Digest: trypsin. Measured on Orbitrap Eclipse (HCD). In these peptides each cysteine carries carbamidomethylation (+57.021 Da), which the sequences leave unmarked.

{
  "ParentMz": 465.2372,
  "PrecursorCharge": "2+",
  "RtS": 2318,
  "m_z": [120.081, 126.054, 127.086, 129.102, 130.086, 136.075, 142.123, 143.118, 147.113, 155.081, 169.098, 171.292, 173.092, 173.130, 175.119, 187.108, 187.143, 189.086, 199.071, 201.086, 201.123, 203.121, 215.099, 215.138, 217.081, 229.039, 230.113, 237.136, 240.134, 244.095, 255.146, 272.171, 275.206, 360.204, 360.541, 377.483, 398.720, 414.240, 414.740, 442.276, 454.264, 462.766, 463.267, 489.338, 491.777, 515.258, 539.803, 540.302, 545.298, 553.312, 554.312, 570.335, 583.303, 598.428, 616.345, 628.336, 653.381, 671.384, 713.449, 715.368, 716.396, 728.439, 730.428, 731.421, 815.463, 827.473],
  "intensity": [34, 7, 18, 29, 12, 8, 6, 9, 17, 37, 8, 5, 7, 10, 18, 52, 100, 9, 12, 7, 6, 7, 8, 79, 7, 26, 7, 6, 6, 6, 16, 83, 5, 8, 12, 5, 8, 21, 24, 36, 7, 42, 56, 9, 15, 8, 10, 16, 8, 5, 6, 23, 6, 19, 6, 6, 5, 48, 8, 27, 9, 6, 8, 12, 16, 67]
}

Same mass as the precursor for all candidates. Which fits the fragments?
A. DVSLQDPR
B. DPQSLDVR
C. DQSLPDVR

Selected: A, DVSLQDPR. Tally of matched b and y ions: 6 for A, 1 for B and 2 for C.

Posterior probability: 95%
Labelled peaks: 175.119 is y1; 272.171 is y2; 515.258 is y4; 628.336 is y5; 715.368 is y6; 215.099 is b2; 255.146 is y2-NH3; 398.720 is y7-H2O 2+; 187.108 is a2